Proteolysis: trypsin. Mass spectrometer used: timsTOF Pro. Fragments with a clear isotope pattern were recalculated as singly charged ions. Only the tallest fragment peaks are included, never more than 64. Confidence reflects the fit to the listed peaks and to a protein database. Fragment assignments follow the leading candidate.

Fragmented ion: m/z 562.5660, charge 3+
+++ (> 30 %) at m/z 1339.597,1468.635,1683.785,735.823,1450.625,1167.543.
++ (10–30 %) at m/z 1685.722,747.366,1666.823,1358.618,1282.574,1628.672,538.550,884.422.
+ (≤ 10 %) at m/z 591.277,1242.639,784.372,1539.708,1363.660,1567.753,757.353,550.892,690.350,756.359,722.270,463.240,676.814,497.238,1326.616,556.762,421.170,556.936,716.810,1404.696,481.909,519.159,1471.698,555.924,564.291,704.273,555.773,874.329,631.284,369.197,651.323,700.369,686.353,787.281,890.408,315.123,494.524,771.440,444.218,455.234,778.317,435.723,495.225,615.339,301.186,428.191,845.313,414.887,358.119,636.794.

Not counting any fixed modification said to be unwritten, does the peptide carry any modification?
Yes. Present: carbamidomethylation on C2.

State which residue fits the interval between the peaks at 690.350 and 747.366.
The observed gap, 57.016, agrees with the residue mass of glycine (G), 57.021.

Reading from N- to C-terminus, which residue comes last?
It is arginine (R).

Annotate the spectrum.
591.277 [y5] | 690.350 [y6 +V] | 747.366 [y7 +G] | 884.422 [y8 +H] | 555.773 [y10^2 +PE] | 1167.543 [y11 +G] | 1282.574 [y12 +D] | 1339.597 [y13 +G] | 1468.635 [y14 +E] | 1628.672 [y15 +C[+57.0215]] | 519.159 [b5] | 444.218 [y4-H2O] | 1450.625 [y14-H2O]

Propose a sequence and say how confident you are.
GC[+57.0215]EGDGPEHGVEEGTR
Posterior probability: 0.99
Lower-ranked matches: none

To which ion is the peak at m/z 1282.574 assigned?
The ion y12 accounts for m/z 1282.574: the last 12 residues (DGPEHGVEEGTR), charge 1+.

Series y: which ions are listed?
y5, y6, y7, y8, y10, y11, y12, y13, y14 and y15.

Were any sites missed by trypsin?
Zero missed sites.